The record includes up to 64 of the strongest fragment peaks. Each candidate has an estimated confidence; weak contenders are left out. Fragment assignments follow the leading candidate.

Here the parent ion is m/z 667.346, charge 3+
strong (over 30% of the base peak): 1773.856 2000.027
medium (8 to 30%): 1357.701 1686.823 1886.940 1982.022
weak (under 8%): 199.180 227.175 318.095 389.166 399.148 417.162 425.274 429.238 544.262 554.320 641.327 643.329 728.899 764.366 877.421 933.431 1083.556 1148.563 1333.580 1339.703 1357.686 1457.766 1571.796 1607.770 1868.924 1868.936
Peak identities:
  641.327 y5
  933.431 y7 +EY
  1357.701 y10 +PIK(+86.04)
  1571.796 y12 +DV
  1686.823 y13 +D
  1773.856 y14 +S
  1886.940 y15 +L
  227.175 b2 +IL
  429.238 b4 +SD
  544.262 b5 +D
  643.329 b6 +V
  1868.924 y15-18
  199.180 a2
  2000.027 p
  318.095 int. SDD
  417.162 int. SDDV
  425.274 int. PIK(+86.04)
  554.320 int. PIK(+86.04)E
ID: ILSDDVPIK(+86.04)EYHIDEK
Certainty: good, 90%
Modifications: hydroxyisobutyrylation on K9
Chemical formula: C90H142N20O31
Calculated mass: 1999.0150 Da
Intensity explained: 86%
Backbone bonds with an ion: 8 of 15
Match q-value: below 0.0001
Protein match: UV excision repair protein RAD23 homolog A (Rad23a, P54726)
Taxon: Mus musculus

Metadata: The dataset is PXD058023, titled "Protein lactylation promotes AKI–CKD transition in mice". The sample was prepared from Mus musculus. Conditions of this sample: material: kidney. Proteolysis: trypsin. Recorded on timsTOF Pro. The peak lists were processed by MaxQuant, which moves fragments of known charge to their 1+ m/z.